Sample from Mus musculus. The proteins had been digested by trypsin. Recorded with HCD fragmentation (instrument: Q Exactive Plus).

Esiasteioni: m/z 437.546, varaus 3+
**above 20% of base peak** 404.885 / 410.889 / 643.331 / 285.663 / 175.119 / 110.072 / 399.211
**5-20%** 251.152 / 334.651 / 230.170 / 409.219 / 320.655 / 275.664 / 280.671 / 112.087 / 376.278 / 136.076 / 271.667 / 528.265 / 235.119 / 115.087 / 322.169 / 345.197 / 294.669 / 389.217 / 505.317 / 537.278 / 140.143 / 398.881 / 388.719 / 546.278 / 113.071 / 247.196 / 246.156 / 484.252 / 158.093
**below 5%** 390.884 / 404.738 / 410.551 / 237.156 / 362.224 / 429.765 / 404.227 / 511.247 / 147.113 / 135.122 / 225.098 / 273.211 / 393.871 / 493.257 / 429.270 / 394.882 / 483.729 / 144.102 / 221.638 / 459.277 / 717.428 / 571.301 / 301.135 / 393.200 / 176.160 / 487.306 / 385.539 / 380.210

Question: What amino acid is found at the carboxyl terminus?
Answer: Arginine, R.

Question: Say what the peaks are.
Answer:
175.119,y_1 +R
246.156,y_2 +A
409.219,y_3 +Y
546.278,y_4 +H
643.331,y_5 +P
322.169,y_5^2
345.197,b_1 +[+229.1629]-D
251.152,b_2^2 +R
334.651,b_3^2 +S[+79.9663]
158.093,y_1-NH3
528.265,y_4-H2O
285.663,b_3-H3PO4^2
484.252,b_6-H3PO4^2
404.885,parent-H3PO4^3
235.119,internal PH
110.072,H immonium
112.087,R-NH3 immonium
136.076,Y immonium
230.170,cleaved tag

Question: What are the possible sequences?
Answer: [+229.1629]-DRS[+79.9663]PHYAR
Probability: 0.99

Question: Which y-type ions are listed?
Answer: y1, y2, y3, y4 and y5.

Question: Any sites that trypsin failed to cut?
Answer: The missed-cleavage count is 1, with no cut after R2.